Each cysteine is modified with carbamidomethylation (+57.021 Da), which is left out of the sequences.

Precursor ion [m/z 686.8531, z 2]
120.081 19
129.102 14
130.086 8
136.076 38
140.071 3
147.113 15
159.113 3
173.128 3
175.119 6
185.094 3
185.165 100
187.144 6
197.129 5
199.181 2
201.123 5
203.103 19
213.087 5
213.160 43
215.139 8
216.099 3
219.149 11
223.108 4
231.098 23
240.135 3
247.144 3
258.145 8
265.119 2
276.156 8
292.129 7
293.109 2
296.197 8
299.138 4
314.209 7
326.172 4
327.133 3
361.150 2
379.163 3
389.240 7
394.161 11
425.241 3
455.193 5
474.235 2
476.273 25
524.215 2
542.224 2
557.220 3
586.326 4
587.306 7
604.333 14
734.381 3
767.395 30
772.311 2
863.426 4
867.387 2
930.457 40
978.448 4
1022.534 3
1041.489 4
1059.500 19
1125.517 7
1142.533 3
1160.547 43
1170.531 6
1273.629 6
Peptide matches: {"VLTEYYQSLEK": "99%"}
Modifications: none
Precursor error: -0.4 ppm
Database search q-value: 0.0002
Source protein: 3'-phosphoadenosine 5'-phosphosulfate synthase 2 (PAPSS2, A0A8V0ZJE4)
Location: 685-695
Organism: Gallus gallus
Residues whose order the peaks leave open: none
Assigned peaks:
147.113 → y1 +K
276.156 → y2 +E
389.240 → y3 +L
476.273 → y4 +S
604.333 → y5 +Q
767.395 → y6 +Y
930.457 → y7 +Y
1059.500 → y8 +E
1160.547 → y9 +T
1273.629 → y10 +L
213.160 → b2 +VL
314.209 → b3 +T
129.102 → y1-H2O
130.086 → y1-NH3
258.145 → y2-H2O
586.326 → y5-H2O
587.306 → y5-NH3
1041.489 → y8-H2O
1142.533 → y9-H2O
296.197 → b3-H2O
425.241 → b4-H2O
185.165 → a2
173.128 → internal-SL-CO
187.144 → internal-LT-CO
197.129 → internal-LT-H2O
201.123 → internal-SL
203.103 → internal-TE-CO
213.087 → internal-TE-H2O
215.139 → internal-LT
216.099 → internal-QS
231.098 → internal-TE
292.129 → internal-YQ
299.138 → internal-YY-CO
327.133 → internal-YY
361.150 → internal-YQS-H2O
379.163 → internal-YQS
394.161 → internal-TEY
455.193 → internal-YYQ
542.224 → internal-YYQS
136.076 → Y immonium

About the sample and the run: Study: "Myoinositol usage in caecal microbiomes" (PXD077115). Source organism: Gallus gallus. Sample details: material: enrichment culture cell pellet from caecal digesta; treatment: 13C-labelled myo-inositol, 1 mM; dose: 1 mM; time: 8 hour incubation; medium: anaerobic minimal medium, 39 °C. The digesting enzyme was trypsin. Setup: Q Exactive HF, HCD.